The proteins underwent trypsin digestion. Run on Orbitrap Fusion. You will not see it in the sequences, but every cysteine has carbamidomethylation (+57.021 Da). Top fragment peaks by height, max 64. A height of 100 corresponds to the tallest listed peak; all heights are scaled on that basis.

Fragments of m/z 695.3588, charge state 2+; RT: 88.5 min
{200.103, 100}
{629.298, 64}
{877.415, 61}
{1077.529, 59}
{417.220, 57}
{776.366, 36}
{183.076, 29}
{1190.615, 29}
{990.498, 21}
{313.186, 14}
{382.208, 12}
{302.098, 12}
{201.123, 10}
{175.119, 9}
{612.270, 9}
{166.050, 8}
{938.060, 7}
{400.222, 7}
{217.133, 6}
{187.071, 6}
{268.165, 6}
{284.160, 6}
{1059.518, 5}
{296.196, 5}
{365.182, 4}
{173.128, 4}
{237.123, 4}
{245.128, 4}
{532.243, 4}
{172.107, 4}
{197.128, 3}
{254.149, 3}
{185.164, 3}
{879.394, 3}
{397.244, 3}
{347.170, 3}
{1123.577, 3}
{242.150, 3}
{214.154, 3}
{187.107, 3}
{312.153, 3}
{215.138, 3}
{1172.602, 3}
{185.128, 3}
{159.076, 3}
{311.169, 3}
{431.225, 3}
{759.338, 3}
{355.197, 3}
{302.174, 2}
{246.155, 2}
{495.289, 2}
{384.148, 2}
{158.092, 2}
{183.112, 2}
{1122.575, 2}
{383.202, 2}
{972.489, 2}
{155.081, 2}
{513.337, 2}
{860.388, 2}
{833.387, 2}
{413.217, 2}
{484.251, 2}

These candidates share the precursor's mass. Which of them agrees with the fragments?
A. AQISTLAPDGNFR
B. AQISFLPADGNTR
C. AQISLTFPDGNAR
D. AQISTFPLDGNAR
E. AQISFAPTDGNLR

(C)

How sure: near certain
Peak labels:
- b2, 200.103
- y6, 629.298
- y8, 877.415
- y10, 1077.529
- y4, 417.220
- y7, 776.366
- b2-NH3, 183.076
- y11, 1190.615
- y9, 990.498
- b3, 313.186
- b4-H2O, 382.208
- int. IS, 201.123
- y1, 175.119
- y6-NH3, 612.270
- b4, 400.222
- int. FP-CO, 217.133
- y10-H2O, 1059.518
- int. IS-CO, 173.128
- int. FP, 245.128
- y5, 532.243
- a2, 172.107
- int. LT-H2O, 197.128
- int. QI, 242.150
- int. QI-CO, 214.154
- int. LT, 215.138
- y11-H2O, 1172.602
- y7-NH3, 759.338
- y2, 246.155
- b5-H2O, 495.289
- int. PDGN, 384.148
- y1-NH3, 158.092
- int. IS-H2O, 183.112
- y9-H2O, 972.489
- y8-NH3, 860.388